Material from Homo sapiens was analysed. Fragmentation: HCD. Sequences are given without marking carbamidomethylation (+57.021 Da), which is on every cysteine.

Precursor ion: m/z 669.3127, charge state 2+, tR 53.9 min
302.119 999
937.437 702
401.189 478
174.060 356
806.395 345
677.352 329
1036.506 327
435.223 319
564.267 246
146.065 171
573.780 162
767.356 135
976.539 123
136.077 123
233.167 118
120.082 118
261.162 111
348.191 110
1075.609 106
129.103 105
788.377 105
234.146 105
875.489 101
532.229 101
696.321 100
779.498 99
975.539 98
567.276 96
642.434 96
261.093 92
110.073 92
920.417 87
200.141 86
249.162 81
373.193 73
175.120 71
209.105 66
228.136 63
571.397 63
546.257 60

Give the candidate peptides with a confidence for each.
[Acetyl]-MQVMELESNSK
Assignment confidence: secure, 99%

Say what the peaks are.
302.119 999 b2
937.437 702 y8
401.189 478 b3
174.060 356 b1
806.395 345 y7
677.352 329 y6
1036.506 327 y9
435.223 319 y4
564.267 246 y5
146.065 171 a1
573.780 162 y10-H2O++
767.356 135 n/a
976.539 123 n/a
136.077 123 n/a
233.167 118 n/a
120.082 118 n/a
261.162 111 n/a
348.191 110 y3
1075.609 106 n/a
129.103 105 y1-H2O
788.377 105 y7-H2O
234.146 105 y2
875.489 101 n/a
532.229 101 b4
696.321 100 n/a
779.498 99 n/a
975.539 98 n/a
567.276 96 n/a
642.434 96 n/a
261.093 92 ME internal
110.073 92 n/a
920.417 87 y8-NH3
200.141 86 QV-CO internal
249.162 81 n/a
373.193 73 a3
175.120 71 n/a
209.105 66 n/a
228.136 63 QV internal
571.397 63 n/a
546.257 60 y5-H2O

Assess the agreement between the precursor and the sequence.
m/z calculated: 669.3074. Resulting error: +7.9 ppm.

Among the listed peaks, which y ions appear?
y2, y3, y4, y5, y6, y7, y8 and y9.

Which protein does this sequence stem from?
Angiopoietin-related protein 7 (ANGPTL7, O43827), residues 79 to 89.

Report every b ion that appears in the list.
b1, b2, b3 and b4.